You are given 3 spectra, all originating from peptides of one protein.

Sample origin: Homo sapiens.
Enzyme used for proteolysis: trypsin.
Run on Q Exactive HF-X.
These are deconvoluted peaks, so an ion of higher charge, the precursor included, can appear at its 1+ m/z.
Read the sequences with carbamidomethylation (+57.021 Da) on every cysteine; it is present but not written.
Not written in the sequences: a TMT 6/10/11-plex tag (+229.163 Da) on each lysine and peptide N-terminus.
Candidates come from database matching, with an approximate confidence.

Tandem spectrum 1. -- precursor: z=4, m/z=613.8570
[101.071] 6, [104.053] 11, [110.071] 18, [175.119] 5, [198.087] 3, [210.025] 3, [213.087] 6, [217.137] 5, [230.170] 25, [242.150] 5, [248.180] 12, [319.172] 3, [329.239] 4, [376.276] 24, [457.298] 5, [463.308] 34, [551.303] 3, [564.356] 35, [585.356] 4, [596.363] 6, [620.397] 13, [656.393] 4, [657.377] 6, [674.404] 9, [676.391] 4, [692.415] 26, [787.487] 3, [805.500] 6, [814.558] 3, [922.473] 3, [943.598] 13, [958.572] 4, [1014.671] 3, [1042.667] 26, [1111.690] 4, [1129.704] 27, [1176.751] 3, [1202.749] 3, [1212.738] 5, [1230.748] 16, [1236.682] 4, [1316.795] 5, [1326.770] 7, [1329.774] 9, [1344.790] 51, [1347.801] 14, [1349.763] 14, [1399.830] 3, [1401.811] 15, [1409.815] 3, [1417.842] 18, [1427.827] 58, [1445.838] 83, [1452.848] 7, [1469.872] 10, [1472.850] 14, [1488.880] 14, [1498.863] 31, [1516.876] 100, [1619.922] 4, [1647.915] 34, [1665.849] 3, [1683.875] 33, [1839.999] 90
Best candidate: LNKEVSTNTAMIQTSK
Reliability: 0.99
Identified fragments:
[101.071] 6 = imm Q, [104.053] 11 = imm M, [110.071] 18 = unknown, [175.119] 5 = unknown, [198.087] 3 = unknown, [210.025] 3 = unknown, [213.087] 6 = unknown, [217.137] 5 = unknown, [230.170] 25 = whole tag, [242.150] 5 = int. IQ, [248.180] 12 = unknown, [319.172] 3 = unknown, [329.239] 4 = unknown, [376.276] 24 = y1, [457.298] 5 = b2, [463.308] 34 = y2, [551.303] 3 = unknown, [564.356] 35 = y3, [585.356] 4 = unknown, [596.363] 6 = unknown, [620.397] 13 = unknown, [656.393] 4 = unknown, [657.377] 6 = unknown, [674.404] 9 = y4-H2O, [676.391] 4 = unknown, [692.415] 26 = y4, [787.487] 3 = y5-H2O, [805.500] 6 = y5, [814.558] 3 = b3, [922.473] 3 = unknown, [943.598] 13 = b4, [958.572] 4 = unknown, [1014.671] 3 = a5, [1042.667] 26 = b5, [1111.690] 4 = b6-H2O, [1129.704] 27 = b6, [1176.751] 3 = unknown, [1202.749] 3 = a7, [1212.738] 5 = b7-H2O, [1230.748] 16 = b7, [1236.682] 4 = unknown, [1316.795] 5 = a8, [1326.770] 7 = b8-H2O, [1329.774] 9 = unknown, [1344.790] 51 = b8, [1347.801] 14 = unknown, [1349.763] 14 = unknown, [1399.830] 3 = unknown, [1401.811] 15 = unknown, [1409.815] 3 = unknown, [1417.842] 18 = a9, [1427.827] 58 = b9-H2O, [1445.838] 83 = b9, [1452.848] 7 = unknown, [1469.872] 10 = unknown, [1472.850] 14 = unknown, [1488.880] 14 = a10, [1498.863] 31 = b10-H2O, [1516.876] 100 = b10, [1619.922] 4 = a11, [1647.915] 34 = b11, [1665.849] 3 = unknown, [1683.875] 33 = unknown, [1839.999] 90 = unknown

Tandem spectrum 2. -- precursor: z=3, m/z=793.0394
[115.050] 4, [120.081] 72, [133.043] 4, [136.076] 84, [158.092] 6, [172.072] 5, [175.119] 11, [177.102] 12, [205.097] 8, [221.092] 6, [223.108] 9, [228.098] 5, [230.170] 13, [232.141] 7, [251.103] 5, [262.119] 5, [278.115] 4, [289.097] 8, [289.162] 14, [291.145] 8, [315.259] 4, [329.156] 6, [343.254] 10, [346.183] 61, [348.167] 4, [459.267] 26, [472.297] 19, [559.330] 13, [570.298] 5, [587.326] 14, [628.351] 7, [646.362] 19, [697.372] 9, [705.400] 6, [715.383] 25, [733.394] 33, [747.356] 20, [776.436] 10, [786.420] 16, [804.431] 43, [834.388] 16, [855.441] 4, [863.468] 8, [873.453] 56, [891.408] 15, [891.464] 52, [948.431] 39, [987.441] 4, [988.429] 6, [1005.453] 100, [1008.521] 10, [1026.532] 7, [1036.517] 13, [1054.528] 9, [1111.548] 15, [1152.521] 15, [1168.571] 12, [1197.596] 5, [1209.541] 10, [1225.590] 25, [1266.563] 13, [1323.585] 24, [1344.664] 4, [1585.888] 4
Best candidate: LQ(+0.98)SSSASYGGGFGGGSCQLGGGR
Reliability: 0.99
Identified fragments:
[115.050] 4 = int. GG, [120.081] 72 = imm F, [133.043] 4 = imm C(cam), [136.076] 84 = imm Y, [158.092] 6 = y1-NH3, [172.072] 5 = int. GGG, [175.119] 11 = y1, [177.102] 12 = int. GF-CO, [205.097] 8 = int. GF, [221.092] 6 = int. YG, [223.108] 9 = int. SY-CO, [228.098] 5 = unknown, [230.170] 13 = whole tag, [232.141] 7 = y2, [251.103] 5 = int. SY, [262.119] 5 = int. GGF, [278.115] 4 = int. YGG, [289.097] 8 = int. CQ, [289.162] 14 = y3, [291.145] 8 = unknown, [315.259] 4 = a1, [329.156] 6 = y4-NH3, [343.254] 10 = b1, [346.183] 61 = y4, [348.167] 4 = unknown, [459.267] 26 = y5, [472.297] 19 = b2, [559.330] 13 = b3, [570.298] 5 = y6-NH3, [587.326] 14 = y6, [628.351] 7 = b4-H2O, [646.362] 19 = b4, [697.372] 9 = unknown, [705.400] 6 = a5, [715.383] 25 = b5-H2O, [733.394] 33 = b5, [747.356] 20 = y7, [776.436] 10 = a6, [786.420] 16 = b6-H2O, [804.431] 43 = b6, [834.388] 16 = y8, [855.441] 4 = unknown, [863.468] 8 = a7, [873.453] 56 = b7-H2O, [891.408] 15 = y9, [891.464] 52 = b7, [948.431] 39 = y10, [987.441] 4 = y11-H2O, [988.429] 6 = y11-NH3, [1005.453] 100 = y11, [1008.521] 10 = unknown, [1026.532] 7 = a8, [1036.517] 13 = b8-H2O, [1054.528] 9 = b8, [1111.548] 15 = b9, [1152.521] 15 = y12, [1168.571] 12 = b10, [1197.596] 5 = a11, [1209.541] 10 = y13, [1225.590] 25 = b11, [1266.563] 13 = y14, [1323.585] 24 = y15, [1344.664] 4 = unknown, [1585.888] 4 = unknown

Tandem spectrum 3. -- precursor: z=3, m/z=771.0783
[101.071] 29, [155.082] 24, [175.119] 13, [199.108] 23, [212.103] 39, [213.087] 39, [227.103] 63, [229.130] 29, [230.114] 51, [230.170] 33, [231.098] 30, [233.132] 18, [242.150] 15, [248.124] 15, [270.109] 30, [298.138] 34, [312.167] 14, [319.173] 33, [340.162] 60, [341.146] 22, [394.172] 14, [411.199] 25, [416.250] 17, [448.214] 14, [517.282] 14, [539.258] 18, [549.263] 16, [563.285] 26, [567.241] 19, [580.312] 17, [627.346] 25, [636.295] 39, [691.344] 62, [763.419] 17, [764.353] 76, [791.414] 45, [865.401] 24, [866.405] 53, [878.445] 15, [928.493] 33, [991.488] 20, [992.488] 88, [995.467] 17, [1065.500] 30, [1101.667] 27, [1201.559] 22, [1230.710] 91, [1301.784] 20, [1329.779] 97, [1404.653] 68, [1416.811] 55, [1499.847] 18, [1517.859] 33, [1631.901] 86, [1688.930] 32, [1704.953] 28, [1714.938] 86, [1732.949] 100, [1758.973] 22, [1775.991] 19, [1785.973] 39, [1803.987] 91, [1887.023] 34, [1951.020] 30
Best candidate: SAELNKEVSTNTAM(+15.99)IQT
Reliability: 0.99
Identified fragments:
[101.071] 29 = imm Q, [155.082] 24 = unknown, [175.119] 13 = unknown, [199.108] 23 = unknown, [212.103] 39 = unknown, [213.087] 39 = unknown, [227.103] 63 = unknown, [229.130] 29 = unknown, [230.114] 51 = y2-H2O, [230.170] 33 = whole tag, [231.098] 30 = y2-NH3, [233.132] 18 = unknown, [242.150] 15 = unknown, [248.124] 15 = y2, [270.109] 30 = unknown, [298.138] 34 = unknown, [312.167] 14 = unknown, [319.173] 33 = unknown, [340.162] 60 = unknown, [341.146] 22 = unknown, [394.172] 14 = unknown, [411.199] 25 = unknown, [416.250] 17 = unknown, [448.214] 14 = unknown, [517.282] 14 = b3, [539.258] 18 = unknown, [549.263] 16 = unknown, [563.285] 26 = unknown, [567.241] 19 = unknown, [580.312] 17 = unknown, [627.346] 25 = unknown, [636.295] 39 = unknown, [691.344] 62 = unknown, [763.419] 17 = unknown, [764.353] 76 = unknown, [791.414] 45 = unknown, [865.401] 24 = unknown, [866.405] 53 = unknown, [878.445] 15 = unknown, [928.493] 33 = unknown, [991.488] 20 = unknown, [992.488] 88 = unknown, [995.467] 17 = unknown, [1065.500] 30 = unknown, [1101.667] 27 = b6, [1201.559] 22 = unknown, [1230.710] 91 = b7, [1301.784] 20 = a8, [1329.779] 97 = b8, [1404.653] 68 = unknown, [1416.811] 55 = b9, [1499.847] 18 = b10-H2O, [1517.859] 33 = b10, [1631.901] 86 = b11, [1688.930] 32 = unknown, [1704.953] 28 = a12, [1714.938] 86 = b12-H2O, [1732.949] 100 = b12, [1758.973] 22 = unknown, [1775.991] 19 = a13, [1785.973] 39 = b13-H2O, [1803.987] 91 = b13, [1887.023] 34 = b14-CH4SO, [1951.020] 30 = b14

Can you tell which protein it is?
Keratin, type I cytoskeletal 13 (KRT13, P13646).

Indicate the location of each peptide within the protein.
LQSSSASYGGGFGGGSCQLGGGR (5-27), SAELNKEVSTNTAMIQT (300-316), LNKEVSTNTAMIQTSK (303-318).

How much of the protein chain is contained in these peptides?
They account for 42 of the protein's 458 residues (9%).